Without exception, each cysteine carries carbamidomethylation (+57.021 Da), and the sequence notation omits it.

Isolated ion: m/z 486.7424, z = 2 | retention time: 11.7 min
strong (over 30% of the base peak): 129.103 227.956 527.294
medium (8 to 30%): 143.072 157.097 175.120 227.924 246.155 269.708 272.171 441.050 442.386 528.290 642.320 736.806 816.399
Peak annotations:
175.120,y1
246.155,y2
527.294,y5
642.320,y6
157.097,b2
129.103,a2
Putative peptide: GVSSDPSPAR
Estimated confidence: very strong, 99%
Chemical formula: C39H65N13O16
Monoisotopic mass: 971.4672 Da
Intensity explained: 51%
Backbone bonds with an ion: 5 of 9
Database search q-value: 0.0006
Protein match: Sorting nexin-15 (Snx15, A0AAX6QYL7)
Taxon: Heterocephalus glaber

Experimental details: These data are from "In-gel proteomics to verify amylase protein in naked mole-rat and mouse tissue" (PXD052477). Species listed for the study: Mus musculus and Heterocephalus glaber. Recorded for this sample: extract: in-gel tryptic digest. The protease used was trypsin. Fragmentation by HCD; spectra measured on Orbitrap Exploris 480.